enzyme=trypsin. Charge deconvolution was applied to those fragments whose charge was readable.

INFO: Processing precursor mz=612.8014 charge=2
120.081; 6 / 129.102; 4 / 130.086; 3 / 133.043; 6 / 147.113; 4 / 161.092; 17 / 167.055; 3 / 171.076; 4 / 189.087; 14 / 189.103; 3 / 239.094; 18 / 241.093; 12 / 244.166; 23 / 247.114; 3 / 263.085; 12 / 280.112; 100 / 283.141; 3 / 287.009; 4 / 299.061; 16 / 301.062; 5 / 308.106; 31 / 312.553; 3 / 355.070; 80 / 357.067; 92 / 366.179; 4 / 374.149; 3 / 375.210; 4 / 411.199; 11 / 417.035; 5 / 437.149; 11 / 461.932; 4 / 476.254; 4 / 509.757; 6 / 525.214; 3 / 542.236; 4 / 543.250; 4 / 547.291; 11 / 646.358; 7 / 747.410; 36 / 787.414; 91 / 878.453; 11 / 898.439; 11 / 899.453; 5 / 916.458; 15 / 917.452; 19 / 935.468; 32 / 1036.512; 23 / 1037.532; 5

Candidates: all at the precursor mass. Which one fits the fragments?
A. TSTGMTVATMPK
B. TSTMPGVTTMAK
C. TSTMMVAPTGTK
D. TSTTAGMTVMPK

A, peptide TSTGMTVATMPK. Matched ions (b and y): 11 for A, 4 for B, 4 for C and 6 for D.

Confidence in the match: confident
Fragment ions: y(7) (747.41); y(9) (935.47); y(2) (244.17); y(10) (1036.51); y(9)-18 (917.45); a(2) (161.09); b(2) (189.09); y(5) (547.29); y(8) (878.45); y(6) (646.36); y(10)-18(2+) (509.76); y(4) (476.25); b(2)-18 (171.08); y(1)-18 (129.10); y(3) (375.21); y(1) (147.11); y(1)-17 (130.09)